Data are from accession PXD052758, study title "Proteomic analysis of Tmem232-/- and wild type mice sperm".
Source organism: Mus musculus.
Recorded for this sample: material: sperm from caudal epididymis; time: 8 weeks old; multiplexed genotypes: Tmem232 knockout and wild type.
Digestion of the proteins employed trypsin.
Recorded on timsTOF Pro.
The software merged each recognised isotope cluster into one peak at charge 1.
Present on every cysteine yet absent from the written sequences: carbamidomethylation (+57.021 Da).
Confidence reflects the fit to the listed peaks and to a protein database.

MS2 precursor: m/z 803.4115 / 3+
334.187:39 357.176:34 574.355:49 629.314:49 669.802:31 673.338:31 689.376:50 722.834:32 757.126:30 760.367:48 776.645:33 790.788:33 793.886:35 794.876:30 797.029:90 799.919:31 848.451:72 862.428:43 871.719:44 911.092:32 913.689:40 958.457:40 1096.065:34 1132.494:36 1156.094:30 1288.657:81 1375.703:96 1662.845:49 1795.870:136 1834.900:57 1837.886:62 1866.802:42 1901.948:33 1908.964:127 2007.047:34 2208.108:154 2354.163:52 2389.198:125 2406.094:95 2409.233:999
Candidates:
  SLSNVIAHEISHSWTGN[Deamidated]LVTNK (fairly high, 85%)
PTMs: deamidation on N17 | Formula: C105H166N30O35 | Calculated mass: 2407.2132 Da | Precursor error: -0.2 ppm | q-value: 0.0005 | Taxon: Mus musculus
Ions assigned: y20 (2208.11); b13 (1375.70); b12 (1288.66); b17 (1834.90); y6 (689.38); y5 (574.36); b15 (1662.85); y11 2+ (629.31); y15 2+ (862.43); y14 2+ (793.89); y18 (2007.05)